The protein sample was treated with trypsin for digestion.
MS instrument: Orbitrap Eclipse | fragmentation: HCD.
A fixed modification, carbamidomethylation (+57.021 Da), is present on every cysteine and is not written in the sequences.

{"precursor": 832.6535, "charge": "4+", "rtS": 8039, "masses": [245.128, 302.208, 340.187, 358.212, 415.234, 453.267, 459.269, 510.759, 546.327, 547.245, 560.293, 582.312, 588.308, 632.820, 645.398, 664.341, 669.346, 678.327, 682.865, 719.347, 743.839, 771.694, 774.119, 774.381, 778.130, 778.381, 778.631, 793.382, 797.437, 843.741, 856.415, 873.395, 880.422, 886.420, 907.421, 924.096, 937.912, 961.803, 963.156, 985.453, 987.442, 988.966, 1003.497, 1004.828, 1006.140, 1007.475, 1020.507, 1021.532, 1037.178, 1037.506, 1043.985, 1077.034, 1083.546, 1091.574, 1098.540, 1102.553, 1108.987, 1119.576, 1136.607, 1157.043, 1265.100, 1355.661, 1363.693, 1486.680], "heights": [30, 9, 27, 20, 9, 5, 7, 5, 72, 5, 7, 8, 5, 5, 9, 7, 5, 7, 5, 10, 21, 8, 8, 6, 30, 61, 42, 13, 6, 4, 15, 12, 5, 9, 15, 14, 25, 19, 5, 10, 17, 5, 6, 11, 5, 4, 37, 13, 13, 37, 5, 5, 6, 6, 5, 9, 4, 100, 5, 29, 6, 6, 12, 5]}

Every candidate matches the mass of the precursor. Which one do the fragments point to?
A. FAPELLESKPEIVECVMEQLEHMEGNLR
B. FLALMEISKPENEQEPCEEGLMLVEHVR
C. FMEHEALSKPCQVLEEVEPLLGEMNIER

The answer is A. Ion matches (b and y): 22 for A, 1 for B and 0 for C.

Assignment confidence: 99%
Ion assignments: 340.187 [internal PEL]; 459.269 [y4]; 582.312 [internal PELLE]; 588.308 [y5]; 669.346 [b12-NH3²⁺]; 678.327 [y11²⁺]; 719.347 [y6]; 743.839 [y12²⁺]; 771.694 [y19³⁺]; 778.130 [y26⁴⁺]; 778.381 [y26⁴⁺ 13C]; 778.631 [y26⁴⁺ 13C2]; 793.382 [y13²⁺]; 856.415 [y7]; 873.395 [y14²⁺]; 886.420 [y22³⁺]; 924.096 [y23³⁺]; 937.912 [y15²⁺]; 961.803 [y24³⁺]; 985.453 [y8]; 987.442 [y16²⁺]; 1004.828 [y25³⁺]; 1037.178 [y26³⁺]; 1037.506 [y26³⁺ 13C]; 1043.985 [y17²⁺]; 1098.540 [y9]; 1157.043 [y19²⁺]; 1355.661 [y11]; 1486.680 [y12]